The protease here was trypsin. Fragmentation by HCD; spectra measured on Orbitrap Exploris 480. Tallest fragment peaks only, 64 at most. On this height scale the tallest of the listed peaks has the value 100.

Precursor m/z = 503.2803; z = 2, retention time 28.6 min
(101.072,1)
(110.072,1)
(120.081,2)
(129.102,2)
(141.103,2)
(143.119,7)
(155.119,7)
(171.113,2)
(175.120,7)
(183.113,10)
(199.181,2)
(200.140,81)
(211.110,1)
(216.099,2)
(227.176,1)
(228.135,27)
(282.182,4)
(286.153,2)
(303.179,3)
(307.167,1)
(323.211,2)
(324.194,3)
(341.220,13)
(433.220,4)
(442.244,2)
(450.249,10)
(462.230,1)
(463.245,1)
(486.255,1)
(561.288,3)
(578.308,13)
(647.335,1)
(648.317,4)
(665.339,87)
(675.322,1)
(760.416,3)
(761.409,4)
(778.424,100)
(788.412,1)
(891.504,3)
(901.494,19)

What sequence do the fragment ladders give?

The neutral mass is 1004.546 Da for the 2+ precursor at m/z 503.2803.

Reading from the C-terminal end, the y series starts at water plus a proton (19.018):
y1 175.120: +156.102 = R
y2 303.179: +128.059 = Q
y3 450.249: +147.070 = F
y4 578.308: +128.059 = Q
y5 665.339: +87.031 = S
y6 778.424: +113.085 = L/I
y7 891.504: +113.080 = L/I
Gap between the last y ion and the whole peptide (MH+): 114.05 = N

b ions in order from the N-terminus, measured from a proton (1.007):
b2 228.135: +227.128 = tentatively A + R, or L/I + N, or Q + V, order unknown
b3 341.220: +113.085 = L/I

Peptide matched to the spectrum: NLLSQFQR, computed mass 1004.540 Da. The masses do not tell L from I, so that choice is not read from the ladders.

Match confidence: confident
Fragment ions:
mz,ion
101.072,imm(Q)
120.081,imm(F)
175.120,y1
199.181,internal LL-CO
200.140,a2
211.110,b2-NH3
216.099,internal SQ
227.176,internal LL
228.135,b2
286.153,y2-NH3
303.179,y2
323.211,b3-H2O
324.194,b3-NH3
341.220,b3
433.220,y3-NH3
450.249,y3
578.308,y4
647.335,y5-H2O
648.317,y5-NH3
665.339,y5
760.416,y6-H2O
778.424,y6
891.504,y7